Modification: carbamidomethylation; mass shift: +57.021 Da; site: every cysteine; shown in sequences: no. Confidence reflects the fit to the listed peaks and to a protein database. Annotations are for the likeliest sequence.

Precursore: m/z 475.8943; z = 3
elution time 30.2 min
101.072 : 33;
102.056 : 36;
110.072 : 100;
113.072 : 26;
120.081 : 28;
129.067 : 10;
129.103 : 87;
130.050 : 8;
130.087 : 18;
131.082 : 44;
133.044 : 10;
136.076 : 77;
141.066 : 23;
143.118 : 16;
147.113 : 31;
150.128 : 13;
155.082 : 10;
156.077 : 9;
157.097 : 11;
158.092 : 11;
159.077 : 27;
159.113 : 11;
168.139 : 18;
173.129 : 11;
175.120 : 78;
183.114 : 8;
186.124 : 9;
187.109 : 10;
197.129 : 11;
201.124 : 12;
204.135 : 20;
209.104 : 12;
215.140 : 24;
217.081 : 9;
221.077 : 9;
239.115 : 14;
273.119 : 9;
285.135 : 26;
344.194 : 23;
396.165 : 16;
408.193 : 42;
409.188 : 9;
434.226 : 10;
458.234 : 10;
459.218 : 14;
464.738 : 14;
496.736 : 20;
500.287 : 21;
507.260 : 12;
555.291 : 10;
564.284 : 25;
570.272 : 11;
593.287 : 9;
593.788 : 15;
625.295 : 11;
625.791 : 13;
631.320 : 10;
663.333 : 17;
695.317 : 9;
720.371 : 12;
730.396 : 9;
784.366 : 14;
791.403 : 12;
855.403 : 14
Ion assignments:
147.113	y1 +K
204.135	y2 +G
408.193	y4 +GM[Oxidation]
507.260	y5 +V
564.284	y6 +G
784.366	y8 +GY
855.403	y9 +A
496.736	y10²⁺ +H
570.272	y11²⁺ +F
159.077	b2 +GT
129.103	y1-H2O
130.087	y1-NH3
186.124	y2-H2O
187.109	y2-NH3
344.194	y4-CH4SO
500.287	y6-CH4SO
720.371	y8-CH4SO
791.403	y9-CH4SO
464.738	y10-CH4SO²⁺
625.791	y12-NH3²⁺
141.066	b2-H2O
131.082	a2
129.067	int(AG)
157.097	int(GV)
209.104	int(HA)
285.135	int(FH)
101.072	immonium Q
110.072	immonium H
120.081	immonium F
136.076	immonium Y
Shortlist: {"GTQFHAGYGVGM[Oxidation]GK": "secure"}
Molecular formula: C62H92N18O19S | Calculated mass: 1424.6507 Da | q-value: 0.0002 | Neutral mass: 1424.661 Da | Order not shown by the fragments: G1-T2, G7-Y8, G11-M12

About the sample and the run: Digested with trypsin. Tandem mass spectra were obtained on Q Exactive by means of HCD fragmentation.